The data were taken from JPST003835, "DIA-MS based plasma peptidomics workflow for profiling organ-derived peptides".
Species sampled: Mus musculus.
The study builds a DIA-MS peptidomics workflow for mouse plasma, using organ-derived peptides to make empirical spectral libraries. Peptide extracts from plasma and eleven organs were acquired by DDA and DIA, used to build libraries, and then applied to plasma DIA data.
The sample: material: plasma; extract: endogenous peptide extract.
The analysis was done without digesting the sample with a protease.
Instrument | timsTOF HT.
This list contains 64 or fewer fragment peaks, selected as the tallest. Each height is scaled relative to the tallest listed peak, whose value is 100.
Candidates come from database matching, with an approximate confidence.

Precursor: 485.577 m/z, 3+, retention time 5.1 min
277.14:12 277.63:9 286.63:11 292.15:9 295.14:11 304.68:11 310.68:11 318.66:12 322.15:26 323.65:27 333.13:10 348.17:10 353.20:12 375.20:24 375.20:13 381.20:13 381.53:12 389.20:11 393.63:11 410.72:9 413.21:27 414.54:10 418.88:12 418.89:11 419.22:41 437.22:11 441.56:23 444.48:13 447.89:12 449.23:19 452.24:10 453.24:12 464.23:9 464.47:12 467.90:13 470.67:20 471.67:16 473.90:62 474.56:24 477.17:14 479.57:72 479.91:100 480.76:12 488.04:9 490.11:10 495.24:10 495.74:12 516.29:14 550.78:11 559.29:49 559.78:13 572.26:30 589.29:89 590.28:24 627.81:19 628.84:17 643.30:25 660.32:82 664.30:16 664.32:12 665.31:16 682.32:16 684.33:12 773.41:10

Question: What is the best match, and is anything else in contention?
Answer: EAHKSEIAHRYN (99%)

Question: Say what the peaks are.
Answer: y4 = 589.29, y4++ = 295.14, y5 = 660.32, y6 = 773.41, y8++ = 495.24, y9++ = 559.29, y10++ = 627.81, b5++ = 277.14, b6 = 682.32, y4-NH3 = 572.26, y4-NH3++ = 286.63, y5-NH3 = 643.30, y5-NH3++ = 322.15, y9-NH3++ = 550.78, b6-H2O = 664.30, b7-H2O++ = 389.20, precursor-H2O+++ = 479.57, precursor-NH3+++ = 479.91, y8++ isotope = 495.74

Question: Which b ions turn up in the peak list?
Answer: b5 and b6.